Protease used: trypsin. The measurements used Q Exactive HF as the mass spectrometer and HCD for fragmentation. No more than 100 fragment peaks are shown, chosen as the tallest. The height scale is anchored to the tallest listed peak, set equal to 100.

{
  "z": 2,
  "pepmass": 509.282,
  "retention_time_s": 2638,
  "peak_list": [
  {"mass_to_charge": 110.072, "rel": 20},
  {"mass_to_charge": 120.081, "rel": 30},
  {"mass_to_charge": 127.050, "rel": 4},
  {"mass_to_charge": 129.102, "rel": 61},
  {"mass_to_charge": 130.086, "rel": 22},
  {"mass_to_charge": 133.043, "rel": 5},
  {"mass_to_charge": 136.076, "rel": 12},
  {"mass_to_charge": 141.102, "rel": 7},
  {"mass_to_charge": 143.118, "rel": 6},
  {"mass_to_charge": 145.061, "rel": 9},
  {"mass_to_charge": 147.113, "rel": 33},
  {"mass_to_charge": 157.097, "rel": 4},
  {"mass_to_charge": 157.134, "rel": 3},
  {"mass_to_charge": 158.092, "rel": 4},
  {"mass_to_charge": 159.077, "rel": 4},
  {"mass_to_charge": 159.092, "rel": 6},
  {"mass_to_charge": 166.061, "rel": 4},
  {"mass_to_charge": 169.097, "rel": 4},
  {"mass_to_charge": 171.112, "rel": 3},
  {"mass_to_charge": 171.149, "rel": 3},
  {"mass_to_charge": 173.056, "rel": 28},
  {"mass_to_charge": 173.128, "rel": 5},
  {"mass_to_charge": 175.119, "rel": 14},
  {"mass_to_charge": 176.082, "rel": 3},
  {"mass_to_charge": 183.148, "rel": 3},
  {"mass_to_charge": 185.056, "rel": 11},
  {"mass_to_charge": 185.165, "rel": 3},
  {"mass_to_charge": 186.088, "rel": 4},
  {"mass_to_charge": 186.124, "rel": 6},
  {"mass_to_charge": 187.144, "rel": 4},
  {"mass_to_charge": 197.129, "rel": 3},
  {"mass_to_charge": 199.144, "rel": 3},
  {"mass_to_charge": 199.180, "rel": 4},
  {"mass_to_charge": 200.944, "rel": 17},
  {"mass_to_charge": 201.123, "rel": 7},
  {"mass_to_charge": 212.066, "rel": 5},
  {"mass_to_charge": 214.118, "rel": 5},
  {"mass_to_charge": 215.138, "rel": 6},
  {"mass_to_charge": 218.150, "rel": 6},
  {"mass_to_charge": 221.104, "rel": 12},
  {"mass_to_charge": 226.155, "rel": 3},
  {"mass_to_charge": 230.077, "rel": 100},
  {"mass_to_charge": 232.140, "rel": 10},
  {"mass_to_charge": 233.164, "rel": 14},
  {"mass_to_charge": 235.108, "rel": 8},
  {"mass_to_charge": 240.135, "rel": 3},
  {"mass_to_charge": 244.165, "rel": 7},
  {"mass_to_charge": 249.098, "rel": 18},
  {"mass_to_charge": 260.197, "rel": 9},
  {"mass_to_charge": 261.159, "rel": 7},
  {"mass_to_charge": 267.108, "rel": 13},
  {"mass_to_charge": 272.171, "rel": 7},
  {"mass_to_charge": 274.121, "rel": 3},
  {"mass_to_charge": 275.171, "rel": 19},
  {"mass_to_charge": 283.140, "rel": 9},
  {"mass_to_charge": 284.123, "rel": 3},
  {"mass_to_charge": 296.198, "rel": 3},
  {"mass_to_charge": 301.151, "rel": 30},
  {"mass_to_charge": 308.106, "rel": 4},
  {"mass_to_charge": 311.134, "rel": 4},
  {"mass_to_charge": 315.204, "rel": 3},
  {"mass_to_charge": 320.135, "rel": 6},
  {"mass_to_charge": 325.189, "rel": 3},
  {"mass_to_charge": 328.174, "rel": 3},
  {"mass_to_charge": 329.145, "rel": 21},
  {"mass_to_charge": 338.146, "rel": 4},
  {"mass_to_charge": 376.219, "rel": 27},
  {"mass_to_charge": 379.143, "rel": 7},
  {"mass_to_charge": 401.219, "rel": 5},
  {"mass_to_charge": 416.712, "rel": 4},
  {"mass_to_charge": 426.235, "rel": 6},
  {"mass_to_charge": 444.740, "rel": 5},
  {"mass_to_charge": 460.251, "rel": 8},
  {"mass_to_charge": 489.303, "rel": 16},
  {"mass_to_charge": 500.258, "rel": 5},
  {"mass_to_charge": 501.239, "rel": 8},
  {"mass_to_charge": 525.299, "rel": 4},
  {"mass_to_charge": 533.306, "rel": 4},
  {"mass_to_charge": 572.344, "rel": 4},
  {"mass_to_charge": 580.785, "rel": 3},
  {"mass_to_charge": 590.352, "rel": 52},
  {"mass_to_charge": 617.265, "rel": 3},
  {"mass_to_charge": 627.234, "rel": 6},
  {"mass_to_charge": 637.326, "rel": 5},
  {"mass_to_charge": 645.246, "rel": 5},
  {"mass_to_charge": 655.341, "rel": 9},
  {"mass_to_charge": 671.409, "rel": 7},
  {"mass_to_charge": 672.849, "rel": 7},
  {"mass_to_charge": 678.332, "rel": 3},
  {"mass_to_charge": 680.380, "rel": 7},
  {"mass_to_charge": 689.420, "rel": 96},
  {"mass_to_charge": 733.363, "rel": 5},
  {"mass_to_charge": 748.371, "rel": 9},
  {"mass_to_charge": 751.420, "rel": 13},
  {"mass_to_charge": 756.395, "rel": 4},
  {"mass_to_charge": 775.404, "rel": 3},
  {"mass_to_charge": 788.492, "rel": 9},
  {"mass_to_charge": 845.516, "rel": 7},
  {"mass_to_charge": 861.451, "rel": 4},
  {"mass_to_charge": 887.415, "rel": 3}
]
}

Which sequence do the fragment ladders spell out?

The uncharged mass of the precursor at m/z 509.282 (2+) is 1016.549 Da.

y series, reading in from the C-terminus, initial value water plus a proton (19.018):
y1 147.113: +128.095 = K
y2 218.150: +71.037 = A
y3 275.171: +57.021 = G
y4 376.219: +101.048 = T
y5 489.303: +113.084 = L/I
y6 590.352: +101.049 = T
y7 689.420: +99.068 = V
y8 788.492: +99.072 = V
y9 845.516: +57.024 = G
MH+ - last y ion: 172.04 = a gap (could be D + G, in either order)

The b series goes from the N-terminus, and its starting value is a proton (1.007):
b2 173.056: +172.049 = a gap (could be D + G, in either order)
b3 230.077: +57.021 = G
b4 329.145: +99.068 = V

Sequence with mass gaps: {172.049}GVVTLTGAK. Mass does not tell L from I, so L stands for either.

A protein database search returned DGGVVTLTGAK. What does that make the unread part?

172.049: DG, 172.048 by calculation
Calculated mass 1016.550 Da; observed 1016.549 Da.

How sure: 0.99
Ion assignments: 129.102 -> y1-H2O; 130.086 -> y1-NH3; 145.061 -> a2; 147.113 -> y1; 157.097 -> internal GV; 159.077 -> internal TG; 171.149 -> internal VV-CO; 173.056 -> b2; 187.144 -> internal TL-CO; 197.129 -> internal TL-H2O; 199.144 -> internal VV; 201.123 -> y2-NH3; 212.066 -> b3-H2O; 214.118 -> internal GGV; 215.138 -> internal TL; 218.150 -> y2; 230.077 -> b3; 275.171 -> y3; 301.151 -> a4; 311.134 -> b4-H2O; 329.145 -> b4; 376.219 -> y4; 489.303 -> y5; 572.344 -> y6-H2O; 590.352 -> y6; 671.409 -> y7-H2O; 689.420 -> y7; 788.492 -> y8; 845.516 -> y9